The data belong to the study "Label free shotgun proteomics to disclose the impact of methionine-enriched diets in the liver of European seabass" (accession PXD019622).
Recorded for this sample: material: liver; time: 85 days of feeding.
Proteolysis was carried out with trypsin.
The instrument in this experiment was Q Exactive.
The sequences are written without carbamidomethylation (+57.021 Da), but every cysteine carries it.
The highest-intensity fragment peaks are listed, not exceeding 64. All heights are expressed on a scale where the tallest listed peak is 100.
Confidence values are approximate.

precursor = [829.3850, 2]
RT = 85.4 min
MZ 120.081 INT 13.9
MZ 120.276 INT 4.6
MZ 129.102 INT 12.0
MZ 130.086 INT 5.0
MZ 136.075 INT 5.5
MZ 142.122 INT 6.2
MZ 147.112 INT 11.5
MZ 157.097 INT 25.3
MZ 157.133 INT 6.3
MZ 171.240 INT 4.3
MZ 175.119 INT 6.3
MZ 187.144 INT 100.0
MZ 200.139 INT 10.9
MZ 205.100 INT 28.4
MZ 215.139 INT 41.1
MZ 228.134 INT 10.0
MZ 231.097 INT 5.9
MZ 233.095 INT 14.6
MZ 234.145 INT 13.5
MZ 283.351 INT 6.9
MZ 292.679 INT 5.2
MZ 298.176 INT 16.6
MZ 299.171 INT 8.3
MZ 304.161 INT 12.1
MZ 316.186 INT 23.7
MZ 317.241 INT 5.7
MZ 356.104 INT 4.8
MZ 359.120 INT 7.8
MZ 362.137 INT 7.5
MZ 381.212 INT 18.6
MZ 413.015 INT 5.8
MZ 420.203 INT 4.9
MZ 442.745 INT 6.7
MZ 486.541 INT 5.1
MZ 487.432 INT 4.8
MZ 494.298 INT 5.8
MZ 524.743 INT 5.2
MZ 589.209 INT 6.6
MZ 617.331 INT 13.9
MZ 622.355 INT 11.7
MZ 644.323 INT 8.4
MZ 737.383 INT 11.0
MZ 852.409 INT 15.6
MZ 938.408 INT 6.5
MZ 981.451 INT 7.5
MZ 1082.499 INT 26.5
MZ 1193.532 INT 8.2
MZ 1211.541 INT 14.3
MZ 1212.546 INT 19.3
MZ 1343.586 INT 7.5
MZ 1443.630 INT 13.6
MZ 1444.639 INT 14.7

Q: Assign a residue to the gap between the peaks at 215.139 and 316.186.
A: A difference of 101.047 is observed; it matches threonine (T), residue mass 101.048.

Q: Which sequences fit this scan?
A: TITMETEDDQLFSK
ID confidence: 0.99
Lower-ranked matches: none

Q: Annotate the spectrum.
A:
120.08 → F immonium
129.10 → y1-H2O+
130.09 → y1-NH3+
147.11 → y1+
187.14 → a2+
205.10 → internal TM-CO
215.14 → b2+
231.10 → internal ET
233.10 → internal TM
234.15 → y2+
298.18 → b3-H2O+
316.19 → b3+
359.12 → internal DDQ
362.14 → internal TME
381.21 → y3+
494.30 → y4+
622.36 → y5+
737.38 → y6+
852.41 → y7+
981.45 → y8+
1082.50 → y9+
1193.53 → y10-H2O+
1211.54 → y10+
1212.55 → y10+ M+1
1443.63 → y12+
1444.64 → y12+ M+1

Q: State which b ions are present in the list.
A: b2 and b3.

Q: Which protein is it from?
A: J domain-containing protein (LOC127369371, A0A8P4K5E8), residues 1417 to 1430; number of other genes with the same peptide: 1.

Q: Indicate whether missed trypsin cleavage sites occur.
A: No missed sites.

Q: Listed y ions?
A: y1, y2, y3, y4, y5, y6, y7, y8, y9, y10 and y12.